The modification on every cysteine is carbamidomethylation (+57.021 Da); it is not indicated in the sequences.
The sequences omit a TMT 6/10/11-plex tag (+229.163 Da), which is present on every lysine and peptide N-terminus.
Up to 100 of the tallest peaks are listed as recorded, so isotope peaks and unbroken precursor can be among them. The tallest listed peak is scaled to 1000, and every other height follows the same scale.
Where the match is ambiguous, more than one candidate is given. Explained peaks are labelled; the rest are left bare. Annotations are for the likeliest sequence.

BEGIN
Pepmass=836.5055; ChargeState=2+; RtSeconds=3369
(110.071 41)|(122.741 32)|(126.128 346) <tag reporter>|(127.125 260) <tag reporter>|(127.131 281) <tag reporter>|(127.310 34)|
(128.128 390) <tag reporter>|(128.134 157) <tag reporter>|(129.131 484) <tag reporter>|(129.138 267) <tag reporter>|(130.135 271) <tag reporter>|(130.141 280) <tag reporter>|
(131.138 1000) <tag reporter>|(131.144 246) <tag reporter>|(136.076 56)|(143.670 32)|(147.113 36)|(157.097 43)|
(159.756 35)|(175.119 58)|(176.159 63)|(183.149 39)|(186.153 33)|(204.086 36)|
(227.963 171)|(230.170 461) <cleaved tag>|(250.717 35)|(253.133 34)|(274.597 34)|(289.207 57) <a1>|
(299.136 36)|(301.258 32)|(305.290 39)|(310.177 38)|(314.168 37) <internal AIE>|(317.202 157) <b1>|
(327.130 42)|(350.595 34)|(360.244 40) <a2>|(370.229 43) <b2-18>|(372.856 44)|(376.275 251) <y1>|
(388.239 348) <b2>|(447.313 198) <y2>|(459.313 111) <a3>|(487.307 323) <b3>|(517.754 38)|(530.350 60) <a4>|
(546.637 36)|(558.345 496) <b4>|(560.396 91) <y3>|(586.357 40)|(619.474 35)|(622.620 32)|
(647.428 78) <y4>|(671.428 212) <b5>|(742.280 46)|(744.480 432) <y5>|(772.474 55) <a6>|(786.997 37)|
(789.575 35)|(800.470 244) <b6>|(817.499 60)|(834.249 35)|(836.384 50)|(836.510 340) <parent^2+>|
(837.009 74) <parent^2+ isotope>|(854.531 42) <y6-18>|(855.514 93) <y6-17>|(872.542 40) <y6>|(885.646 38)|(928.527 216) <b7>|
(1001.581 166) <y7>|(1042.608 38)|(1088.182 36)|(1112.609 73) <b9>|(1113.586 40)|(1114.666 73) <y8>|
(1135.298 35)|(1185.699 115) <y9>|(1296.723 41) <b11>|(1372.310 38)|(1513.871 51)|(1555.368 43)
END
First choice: SAVAIEQPSIAK, 99%
Modifications: only the fixed ones
Calculated mass: 1670.9973 Da
Intensity explained: 83%
Bond coverage: 11 of 11
Source protein: LD45607p (CG31879, Q7KTG0)
Protein positions: 421-432
Measured neutral mass: 1670.996 Da

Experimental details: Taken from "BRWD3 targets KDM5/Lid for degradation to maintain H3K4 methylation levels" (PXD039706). Sample source (organism): Drosophila melanogaster. Sample details: material: embryos; time: 18-24 h after egg laying; extract: anti-HA immunoprecipitation; mixed conditions: BRWD3-HA IP and Oregon-R control IP, 3 replicates each. Protein cleavage by trypsin. Setup: Orbitrap Fusion, HCD.